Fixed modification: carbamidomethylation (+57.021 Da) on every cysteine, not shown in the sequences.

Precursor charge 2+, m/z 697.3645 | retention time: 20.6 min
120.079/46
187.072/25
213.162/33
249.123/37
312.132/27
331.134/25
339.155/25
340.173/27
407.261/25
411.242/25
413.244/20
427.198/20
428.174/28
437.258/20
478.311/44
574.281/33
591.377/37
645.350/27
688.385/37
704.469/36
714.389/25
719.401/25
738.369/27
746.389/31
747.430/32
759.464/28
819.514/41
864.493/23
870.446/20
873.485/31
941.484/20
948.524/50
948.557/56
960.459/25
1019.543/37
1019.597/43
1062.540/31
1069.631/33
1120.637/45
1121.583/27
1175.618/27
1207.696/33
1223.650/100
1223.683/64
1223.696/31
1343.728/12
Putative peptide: DASTAEDLLAFLK [confident, 99%]
Modifications: none | Chemical formula: C62H100N14O22 | Mass error: +0.6 ppm | Bonds covered: 9 of 12 | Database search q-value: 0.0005 | From protein: Protein disulfide-isomerase (A0A0K0DT41) | Species: Strongyloides stercoralis | Residues the ladder does not order: D1-A2, F11-K13
Ion assignments: y8 948.524; F immonium 120.079; y10 1120.637; y4 478.311; y9 1019.597; y7 819.514; y5 591.377; y6 704.469; b5-H2O 428.174; b2 187.072; y3 407.261; DLLA internal 413.244

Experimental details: The specimen is from Strongyloides stercoralis. Recorded for this sample: material: infective third-stage larvae (iL3); time: 3 days agar plate culture; extract: RapiGest SF in TEAB lysate, tryptic digest. Digestion of the proteins employed trypsin. Mass spectrometer: TripleTOF 5600.